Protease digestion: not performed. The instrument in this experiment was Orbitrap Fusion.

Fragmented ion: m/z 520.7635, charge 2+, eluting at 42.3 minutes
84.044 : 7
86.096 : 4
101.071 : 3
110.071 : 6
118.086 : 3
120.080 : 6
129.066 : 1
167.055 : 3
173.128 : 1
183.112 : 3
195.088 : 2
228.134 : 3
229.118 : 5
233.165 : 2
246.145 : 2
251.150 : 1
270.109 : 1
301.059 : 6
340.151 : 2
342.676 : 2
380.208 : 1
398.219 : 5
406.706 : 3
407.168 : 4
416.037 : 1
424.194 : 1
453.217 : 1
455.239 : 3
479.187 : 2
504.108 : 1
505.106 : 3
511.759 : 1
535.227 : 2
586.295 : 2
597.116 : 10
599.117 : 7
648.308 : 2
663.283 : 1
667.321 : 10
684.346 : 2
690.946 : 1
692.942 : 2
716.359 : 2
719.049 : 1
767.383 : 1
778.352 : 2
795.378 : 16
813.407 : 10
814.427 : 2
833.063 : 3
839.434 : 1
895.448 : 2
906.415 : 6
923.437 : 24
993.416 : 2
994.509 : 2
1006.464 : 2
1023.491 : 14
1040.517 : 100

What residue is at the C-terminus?
The residue is valine (V).

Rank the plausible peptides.
- FLHGPDQQV 99%

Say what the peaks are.
84.044,imm Q-NH3
86.096,imm L/I
101.071,imm Q
110.071,imm H
118.086,y1
120.080,imm F
228.134,y2-H2O
229.118,y2-NH3
233.165,a2
246.145,y2
270.109,internal-GPD
380.208,b3-H2O
398.219,b3
407.168,internal-HGPD
453.217,b8-H2O^2+
455.239,b4
511.759,p-H2O^2+
667.321,b6
767.383,a7
778.352,b7-NH3
795.378,b7
895.448,a8
906.415,b8-NH3
923.437,b8
1040.517,p

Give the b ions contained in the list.
b3, b4, b6, b7 and b8.